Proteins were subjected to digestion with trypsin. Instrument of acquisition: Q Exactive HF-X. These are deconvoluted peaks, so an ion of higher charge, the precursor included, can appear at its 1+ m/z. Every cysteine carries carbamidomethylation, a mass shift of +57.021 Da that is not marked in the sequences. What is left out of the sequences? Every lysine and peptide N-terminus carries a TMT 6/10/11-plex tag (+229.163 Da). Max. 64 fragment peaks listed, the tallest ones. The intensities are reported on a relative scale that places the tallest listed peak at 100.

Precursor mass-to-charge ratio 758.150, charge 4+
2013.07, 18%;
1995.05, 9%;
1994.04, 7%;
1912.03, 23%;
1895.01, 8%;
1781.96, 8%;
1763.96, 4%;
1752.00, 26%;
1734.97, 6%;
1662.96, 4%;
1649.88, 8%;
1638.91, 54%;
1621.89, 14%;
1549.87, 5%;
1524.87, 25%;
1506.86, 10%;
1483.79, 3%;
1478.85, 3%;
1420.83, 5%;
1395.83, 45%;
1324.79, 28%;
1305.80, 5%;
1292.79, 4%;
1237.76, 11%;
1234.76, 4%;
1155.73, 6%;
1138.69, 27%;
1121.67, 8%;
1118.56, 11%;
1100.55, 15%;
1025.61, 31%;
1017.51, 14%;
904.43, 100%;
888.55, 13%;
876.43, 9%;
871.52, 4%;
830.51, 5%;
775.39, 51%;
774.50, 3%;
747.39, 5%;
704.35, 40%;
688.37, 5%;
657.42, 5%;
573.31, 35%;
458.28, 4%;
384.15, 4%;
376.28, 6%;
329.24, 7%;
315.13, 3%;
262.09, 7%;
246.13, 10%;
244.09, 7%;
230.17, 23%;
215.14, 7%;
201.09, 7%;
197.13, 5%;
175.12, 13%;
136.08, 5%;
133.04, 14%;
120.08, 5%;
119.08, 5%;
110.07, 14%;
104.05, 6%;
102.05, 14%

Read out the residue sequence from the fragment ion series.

The precursor sits at m/z 758.150 with charge 4+, so the neutral mass is 3028.571 Da.

y ladder, starting at 19.018 for water plus a proton, read from the C-terminus:
y1 175.12: +156.10 = R
y ion 774.50: +599.38 = residues not identified by this step
y ion 888.55: +114.05 = N
y ion 1025.61: +137.06 = H
y ion 1138.69: +113.08 = L/I
y ion 1237.76: +99.07 = V
y ion 1324.79: +87.03 = S
y ion 1395.83: +71.04 = A
y ion 1524.87: +129.04 = E
y ion 1638.91: +114.04 = N
y ion 1752.00: +113.09 = L/I
y ion 1912.03: +160.03 = C(+57.02)
y ion 2013.07: +101.04 = T
Gap from the last y ion to MH+: 1016.51 = residues not identified by this step

b series, N-terminal residue first, counted from a proton (1.007):
b1 329.24: +328.23 = V with the terminal +229.16
b2 458.28: +129.04 = E
b3 573.31: +115.03 = D
b4 704.35: +131.04 = M
b5 775.39: +71.04 = A
b6 904.43: +129.04 = E
b7 1017.51: +113.08 = L/I
b8 1118.56: +101.05 = T

The steps fix VEDMAELTCLNEASVLHN[599.38]R, where a mass stands for residues that they leave open. L is written for L/I.

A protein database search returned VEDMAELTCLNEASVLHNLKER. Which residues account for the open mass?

599.38 Da is LK(tmt)E, whose residues add up to 599.385.
Whole peptide: calculated 3028.573 Da, measured 3028.571.

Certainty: 99%
Assignments: {"102.05": "imm. E", "104.05": "imm. M", "110.07": "imm. H", "133.04": "imm. C(cam)", "175.12": "y1", "197.13": "int LT-H2O", "201.09": "int AE", "215.14": "int LT", "230.17": "intact tag", "244.09": "int NE", "262.09": "int TC", "315.13": "int NEA", "329.24": "b1", "458.28": "b2", "573.31": "b3", "704.35": "b4", "747.39": "a5", "774.50": "y4", "775.39": "b5", "871.52": "y5-NH3", "876.43": "a6", "888.55": "y5", "904.43": "b6", "1017.51": "b7", "1025.61": "y6", "1100.55": "b8-H2O", "1118.56": "b8", "1121.67": "y7-NH3", "1138.69": "y7", "1237.76": "y8", "1324.79": "y9", "1395.83": "y10", "1506.86": "y11-H2O", "1524.87": "y11", "1621.89": "y12-NH3", "1638.91": "y12", "1734.97": "y13-NH3", "1752.00": "y13", "1895.01": "y14-NH3", "1912.03": "y14", "1995.05": "y15-H2O", "2013.07": "y15"}